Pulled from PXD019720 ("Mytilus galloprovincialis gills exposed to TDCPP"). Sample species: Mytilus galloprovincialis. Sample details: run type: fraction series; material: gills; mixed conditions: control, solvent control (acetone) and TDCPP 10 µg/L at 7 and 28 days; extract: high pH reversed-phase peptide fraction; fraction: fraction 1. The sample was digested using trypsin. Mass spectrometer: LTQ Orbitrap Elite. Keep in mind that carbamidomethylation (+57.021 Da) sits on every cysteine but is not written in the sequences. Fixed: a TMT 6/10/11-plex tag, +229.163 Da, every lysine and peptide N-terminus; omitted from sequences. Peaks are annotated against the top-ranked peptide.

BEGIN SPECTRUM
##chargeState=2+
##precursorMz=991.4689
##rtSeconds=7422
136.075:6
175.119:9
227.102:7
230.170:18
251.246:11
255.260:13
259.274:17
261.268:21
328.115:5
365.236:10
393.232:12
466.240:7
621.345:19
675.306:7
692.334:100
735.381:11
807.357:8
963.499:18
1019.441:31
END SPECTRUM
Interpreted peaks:
y1	175.119
y3	466.240
y5	692.334
y6	807.357
y8	1019.441
b1	393.232
b3	621.345
b4	735.381
b6	963.499
y5-17	675.306
a1	365.236
int PE	227.102
int DPD	328.115
imm(Y)	136.075
intact tag	230.170
Best match: YIDNIDPDDPEYQR, probability 99%
Modifications: only the fixed ones; Formula: C84[13C]4H129N20[15N]O31; Calculated monoisotopic mass: 1980.9268 Da; Error: -1.8 ppm; Matched intensity: 81%; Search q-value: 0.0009; Organism: Mytilus galloprovincialis; Precursor neutral mass: 1980.923 Da; Stretches of unproven order: I2-D3, I5-D6, P7-D8, P10-E11, Y12-Q13